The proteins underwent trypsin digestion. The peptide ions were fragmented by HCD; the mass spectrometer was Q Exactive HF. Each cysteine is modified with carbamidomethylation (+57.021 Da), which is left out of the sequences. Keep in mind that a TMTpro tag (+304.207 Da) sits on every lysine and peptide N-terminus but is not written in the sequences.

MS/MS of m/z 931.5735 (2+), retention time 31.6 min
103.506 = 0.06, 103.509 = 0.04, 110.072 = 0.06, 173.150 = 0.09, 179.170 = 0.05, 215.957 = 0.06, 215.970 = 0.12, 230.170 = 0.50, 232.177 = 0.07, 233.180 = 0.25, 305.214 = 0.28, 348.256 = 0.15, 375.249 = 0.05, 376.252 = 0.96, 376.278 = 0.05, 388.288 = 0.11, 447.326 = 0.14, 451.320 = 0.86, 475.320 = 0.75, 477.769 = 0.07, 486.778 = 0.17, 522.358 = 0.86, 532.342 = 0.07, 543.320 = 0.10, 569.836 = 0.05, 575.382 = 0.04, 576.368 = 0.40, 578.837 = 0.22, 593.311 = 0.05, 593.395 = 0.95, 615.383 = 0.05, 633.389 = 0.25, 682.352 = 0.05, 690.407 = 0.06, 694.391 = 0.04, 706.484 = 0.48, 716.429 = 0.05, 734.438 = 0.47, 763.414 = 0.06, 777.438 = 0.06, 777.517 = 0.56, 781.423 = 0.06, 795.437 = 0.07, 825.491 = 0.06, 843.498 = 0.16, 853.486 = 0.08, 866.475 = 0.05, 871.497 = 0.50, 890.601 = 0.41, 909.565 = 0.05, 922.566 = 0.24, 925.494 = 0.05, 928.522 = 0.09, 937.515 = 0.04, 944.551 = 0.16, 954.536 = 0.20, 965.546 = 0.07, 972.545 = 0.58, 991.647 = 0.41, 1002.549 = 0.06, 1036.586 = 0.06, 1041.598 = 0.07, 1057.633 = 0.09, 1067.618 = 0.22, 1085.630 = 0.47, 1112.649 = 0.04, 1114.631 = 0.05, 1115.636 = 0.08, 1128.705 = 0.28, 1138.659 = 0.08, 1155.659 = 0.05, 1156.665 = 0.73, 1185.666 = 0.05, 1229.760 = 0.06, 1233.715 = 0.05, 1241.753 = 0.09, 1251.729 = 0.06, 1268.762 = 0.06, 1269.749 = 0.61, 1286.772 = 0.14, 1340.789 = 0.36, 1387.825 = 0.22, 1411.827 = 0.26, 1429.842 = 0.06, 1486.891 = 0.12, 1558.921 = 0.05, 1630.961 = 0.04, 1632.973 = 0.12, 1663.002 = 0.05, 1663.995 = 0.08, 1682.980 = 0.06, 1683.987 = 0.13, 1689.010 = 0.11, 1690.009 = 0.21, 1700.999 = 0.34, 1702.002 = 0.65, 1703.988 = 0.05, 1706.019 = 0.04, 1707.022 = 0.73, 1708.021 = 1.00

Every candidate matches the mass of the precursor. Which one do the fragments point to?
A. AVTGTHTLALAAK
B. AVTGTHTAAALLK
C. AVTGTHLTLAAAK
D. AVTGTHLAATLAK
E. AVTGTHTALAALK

(A)

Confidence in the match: near certain, 99%
Fragment matches: imm H = 110.072, whole tag = 305.214, a1 = 348.256, b1 = 376.252, a2 = 447.326, y1 = 451.320, b2 = 475.320, b7-H2O++ = 477.769, b7++ = 486.778, y2 = 522.358, b8++ = 543.320, b9-H2O++ = 569.836, y3-H2O = 575.382, b3 = 576.368, b9++ = 578.837, y3 = 593.395, y9++ = 615.383, b4 = 633.389, y4 = 706.484, b5-H2O = 716.429, b5 = 734.438, y5 = 777.517, a6 = 843.498, b6-H2O = 853.486, b6 = 871.497, y6 = 890.601, precursor-H2O++ = 922.566, a7 = 944.551, b7-H2O = 954.536, b7 = 972.545, y7 = 991.647, a8 = 1057.633, b8-H2O = 1067.618, b8 = 1085.630, y8 = 1128.705, b9-H2O = 1138.659, b9 = 1156.665, y9 = 1229.760, a10 = 1241.753, b10-H2O = 1251.729, y10-H2O = 1268.762, b10 = 1269.749, y10 = 1286.772, b11 = 1340.789, y11 = 1387.825, b12 = 1411.827, y12 = 1486.891